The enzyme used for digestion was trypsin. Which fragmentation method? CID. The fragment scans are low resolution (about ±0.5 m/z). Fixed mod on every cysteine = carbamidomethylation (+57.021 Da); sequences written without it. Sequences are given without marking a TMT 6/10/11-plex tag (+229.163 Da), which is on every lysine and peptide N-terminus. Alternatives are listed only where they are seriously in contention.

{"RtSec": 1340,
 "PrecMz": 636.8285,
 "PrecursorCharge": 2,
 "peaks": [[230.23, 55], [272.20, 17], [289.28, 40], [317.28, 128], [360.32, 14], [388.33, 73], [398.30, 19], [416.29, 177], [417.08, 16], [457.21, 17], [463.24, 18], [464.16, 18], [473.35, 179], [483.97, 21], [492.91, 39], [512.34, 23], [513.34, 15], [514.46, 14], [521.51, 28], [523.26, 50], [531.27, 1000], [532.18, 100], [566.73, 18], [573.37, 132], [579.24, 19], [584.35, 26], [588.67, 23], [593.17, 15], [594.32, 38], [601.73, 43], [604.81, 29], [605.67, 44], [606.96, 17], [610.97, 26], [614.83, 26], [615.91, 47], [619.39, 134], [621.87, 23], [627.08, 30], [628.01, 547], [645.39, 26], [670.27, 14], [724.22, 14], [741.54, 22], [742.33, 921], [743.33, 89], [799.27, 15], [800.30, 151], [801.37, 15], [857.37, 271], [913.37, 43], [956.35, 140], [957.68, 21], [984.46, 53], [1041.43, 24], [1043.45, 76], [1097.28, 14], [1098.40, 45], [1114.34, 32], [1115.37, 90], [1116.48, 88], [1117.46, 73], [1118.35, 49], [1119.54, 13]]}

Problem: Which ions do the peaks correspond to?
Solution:
531.27 y6
742.33 b6
628.01 parent-H2O(2+)
857.37 y10
473.35 b3
416.29 b2
800.30 y9
956.35 y11
317.28 b1
532.18 y6 13C
743.33 b6 13C
388.33 a2
984.46 b9
1098.40 b11
913.37 b8
1041.43 b10
801.37 y9 13C

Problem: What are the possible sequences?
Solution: SVGPGDGNAGGR (almost certain, 99%)

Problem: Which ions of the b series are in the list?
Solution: b1, b2, b3, b6, b8, b9, b10 and b11.